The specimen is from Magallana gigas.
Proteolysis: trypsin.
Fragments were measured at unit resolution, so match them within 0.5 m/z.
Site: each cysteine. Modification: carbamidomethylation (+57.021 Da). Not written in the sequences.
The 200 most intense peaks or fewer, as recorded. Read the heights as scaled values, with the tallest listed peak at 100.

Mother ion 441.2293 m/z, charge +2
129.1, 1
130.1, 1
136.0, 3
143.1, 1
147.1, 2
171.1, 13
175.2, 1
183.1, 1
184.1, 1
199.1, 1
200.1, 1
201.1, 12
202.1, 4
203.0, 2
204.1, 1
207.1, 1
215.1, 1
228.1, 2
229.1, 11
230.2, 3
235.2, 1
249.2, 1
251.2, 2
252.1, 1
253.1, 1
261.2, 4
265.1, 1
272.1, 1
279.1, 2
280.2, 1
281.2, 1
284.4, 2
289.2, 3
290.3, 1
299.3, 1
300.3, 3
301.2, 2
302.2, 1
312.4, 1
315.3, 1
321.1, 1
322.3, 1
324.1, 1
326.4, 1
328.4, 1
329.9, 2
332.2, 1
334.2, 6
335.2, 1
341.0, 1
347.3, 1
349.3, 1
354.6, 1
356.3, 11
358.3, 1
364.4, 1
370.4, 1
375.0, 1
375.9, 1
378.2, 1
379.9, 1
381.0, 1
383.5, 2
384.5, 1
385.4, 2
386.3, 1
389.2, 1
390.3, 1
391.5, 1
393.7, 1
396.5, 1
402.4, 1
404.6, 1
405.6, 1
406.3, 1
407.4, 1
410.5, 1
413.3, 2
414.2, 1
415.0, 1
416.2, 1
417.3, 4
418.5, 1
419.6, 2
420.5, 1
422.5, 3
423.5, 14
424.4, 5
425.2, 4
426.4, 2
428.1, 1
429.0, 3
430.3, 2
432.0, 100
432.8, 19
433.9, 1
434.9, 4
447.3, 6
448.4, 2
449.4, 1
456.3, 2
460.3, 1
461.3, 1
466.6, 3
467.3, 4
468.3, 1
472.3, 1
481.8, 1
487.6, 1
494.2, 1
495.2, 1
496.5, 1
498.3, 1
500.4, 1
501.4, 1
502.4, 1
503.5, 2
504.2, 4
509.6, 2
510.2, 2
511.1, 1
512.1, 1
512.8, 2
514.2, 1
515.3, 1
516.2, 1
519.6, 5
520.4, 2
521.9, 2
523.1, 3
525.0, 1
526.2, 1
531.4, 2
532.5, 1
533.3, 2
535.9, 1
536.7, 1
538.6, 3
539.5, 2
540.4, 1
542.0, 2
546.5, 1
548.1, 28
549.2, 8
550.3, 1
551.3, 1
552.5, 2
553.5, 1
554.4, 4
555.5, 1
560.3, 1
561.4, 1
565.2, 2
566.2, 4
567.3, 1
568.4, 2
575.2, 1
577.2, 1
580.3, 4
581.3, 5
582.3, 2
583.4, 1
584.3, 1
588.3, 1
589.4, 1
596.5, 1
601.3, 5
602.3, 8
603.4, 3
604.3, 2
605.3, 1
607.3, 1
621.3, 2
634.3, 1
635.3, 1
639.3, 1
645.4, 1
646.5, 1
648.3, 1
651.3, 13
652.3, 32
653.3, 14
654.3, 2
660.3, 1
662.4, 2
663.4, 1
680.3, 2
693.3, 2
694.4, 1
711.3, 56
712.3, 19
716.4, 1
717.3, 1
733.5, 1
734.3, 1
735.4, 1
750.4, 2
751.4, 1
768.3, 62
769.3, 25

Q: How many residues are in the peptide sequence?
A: Residue count: 8.

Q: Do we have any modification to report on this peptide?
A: No modification to report.

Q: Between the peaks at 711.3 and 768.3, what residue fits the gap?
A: The residue mass of glycine (G) is 57.0, which matches the gap of 57.0.

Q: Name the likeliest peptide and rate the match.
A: IGYTWGGK 99%

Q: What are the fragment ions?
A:
| m/z | ion |
|---|---|
| 136.0 | imm(Y) |
| 171.1 | b2+ |
| 261.2 | y3+ |
| 334.2 | b3+ |
| 356.3 | y6++ |
| 417.3 | b4-H2O+ |
| 432.0 | precursor-H2O++ |
| 447.3 | y4+ |
| 448.4 | y4+ isotope |
| 548.1 | y5+ |
| 549.2 | y5+ isotope |
| 621.3 | b5+ |
| 711.3 | y6+ |
| 712.3 | y6+ isotope |
| 750.4 | y7-H2O+ |
| 751.4 | y7-H2O+ isotope |
| 768.3 | y7+ |
| 769.3 | y7+ isotope |

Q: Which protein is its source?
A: Amine oxidase domain-containing protein (A0A8W8MJI3), residues 213 to 220 (other genes whose proteins hold it: 3).